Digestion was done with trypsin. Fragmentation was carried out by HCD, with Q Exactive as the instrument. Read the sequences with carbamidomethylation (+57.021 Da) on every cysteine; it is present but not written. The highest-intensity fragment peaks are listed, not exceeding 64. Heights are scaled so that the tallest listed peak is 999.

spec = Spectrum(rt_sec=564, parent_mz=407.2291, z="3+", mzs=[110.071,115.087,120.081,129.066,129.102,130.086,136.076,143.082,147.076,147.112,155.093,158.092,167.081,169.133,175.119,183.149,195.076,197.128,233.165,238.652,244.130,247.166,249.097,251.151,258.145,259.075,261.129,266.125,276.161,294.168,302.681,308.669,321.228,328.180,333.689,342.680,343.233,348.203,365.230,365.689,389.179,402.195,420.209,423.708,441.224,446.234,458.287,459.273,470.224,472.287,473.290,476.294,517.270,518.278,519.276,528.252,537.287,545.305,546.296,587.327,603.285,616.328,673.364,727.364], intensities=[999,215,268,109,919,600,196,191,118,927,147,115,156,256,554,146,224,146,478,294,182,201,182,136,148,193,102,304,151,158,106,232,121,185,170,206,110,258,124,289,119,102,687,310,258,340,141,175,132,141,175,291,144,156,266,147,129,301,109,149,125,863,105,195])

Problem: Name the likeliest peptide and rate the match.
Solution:
* KPLHQPVGSEK (0.90)

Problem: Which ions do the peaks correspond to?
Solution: {"110.07": "imm H", "129.10": "y1-H2O", "130.09": "y1-NH3", "147.11": "y1", "169.13": "internal PV-CO", "197.13": "internal PV", "238.65": "b4++", "244.13": "internal VGS", "251.15": "internal LH", "258.15": "y2-H2O", "266.13": "internal HQ", "294.17": "b5-NH3++", "302.68": "b5++", "308.67": "y6++", "321.23": "b3-H2O", "348.20": "internal PLH", "402.20": "y4-H2O", "420.21": "y4", "441.22": "y8++", "458.29": "b4-H2O", "459.27": "b4-NH3", "470.22": "internal PVGSE", "476.29": "b4", "519.28": "y5", "537.29": "b10++", "546.30": "y10++", "587.33": "b5-NH3", "616.33": "y6", "727.36": "y7-NH3"}

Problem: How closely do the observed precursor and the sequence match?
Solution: Error -5.4 ppm vs. calculated m/z 407.2313.

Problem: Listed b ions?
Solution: b4, b5 and b10.